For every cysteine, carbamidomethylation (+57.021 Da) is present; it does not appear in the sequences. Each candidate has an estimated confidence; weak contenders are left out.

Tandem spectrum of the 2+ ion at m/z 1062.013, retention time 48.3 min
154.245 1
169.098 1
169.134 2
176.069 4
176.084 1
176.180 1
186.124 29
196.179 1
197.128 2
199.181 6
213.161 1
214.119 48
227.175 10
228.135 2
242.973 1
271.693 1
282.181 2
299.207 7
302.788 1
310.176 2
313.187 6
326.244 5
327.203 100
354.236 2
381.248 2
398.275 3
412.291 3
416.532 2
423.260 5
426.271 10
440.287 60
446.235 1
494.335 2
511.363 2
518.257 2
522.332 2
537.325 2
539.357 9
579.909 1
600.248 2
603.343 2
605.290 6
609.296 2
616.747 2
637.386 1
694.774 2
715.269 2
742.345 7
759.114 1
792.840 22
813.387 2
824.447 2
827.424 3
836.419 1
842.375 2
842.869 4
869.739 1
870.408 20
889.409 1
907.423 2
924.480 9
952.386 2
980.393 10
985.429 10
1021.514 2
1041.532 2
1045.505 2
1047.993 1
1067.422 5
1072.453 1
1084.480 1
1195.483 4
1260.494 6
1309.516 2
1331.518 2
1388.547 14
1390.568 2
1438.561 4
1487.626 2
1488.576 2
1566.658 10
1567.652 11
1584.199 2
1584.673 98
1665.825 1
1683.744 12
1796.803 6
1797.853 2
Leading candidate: NVILVPVGACDDGAHSQNEK (0.99)
Modifications: only the fixed ones | Molecular formula: C88H143N27O32S | Monoisotopic mass: 2122.0113 Da | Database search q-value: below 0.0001 | Neutral mass: 2122.011 Da
Matched peaks:
| m/z | ion |
|---|---|
| 169.134 | int(VP-CO) |
| 186.124 | a2 |
| 197.128 | int(VP) |
| 199.181 | int(IL-CO) |
| 213.161 | int(VI) |
| 214.119 | b2 |
| 227.175 | int(IL) |
| 228.135 | int(VGA) |
| 299.207 | a3 |
| 310.176 | b3-NH3 |
| 326.244 | int(VIL) |
| 327.203 | b3 |
| 412.291 | a4 |
| 423.260 | b4-NH3 |
| 440.287 | b4 |
| 511.363 | a5 |
| 518.257 | y4 |
| 522.332 | b5-NH3 |
| 539.357 | b5 |
| 600.248 | int(PVGACD) |
| 605.290 | y5 |
| 694.774 | y13^2+ |
| 742.345 | y6 |
| 792.840 | y15^2+ |
| 813.387 | y7 |
| 842.375 | y16^2+ |
| 870.408 | y8 |
| 985.429 | y9 |
| 1260.494 | y11 |
| 1331.518 | y12 |
| 1388.547 | y13 |
| 1487.626 | y14 |
| 1566.658 | y15-H2O |
| 1567.652 | y15-NH3 |
| 1584.673 | y15 |
| 1683.744 | y16 |
| 1796.803 | y17 |

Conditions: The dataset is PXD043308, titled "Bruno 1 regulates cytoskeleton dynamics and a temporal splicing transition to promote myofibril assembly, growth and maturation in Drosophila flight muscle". The sample comes from Drosophila melanogaster. Sample details: material: flight muscle. Enzyme used for proteolysis: trypsin. Measured on Q Exactive HF (HCD).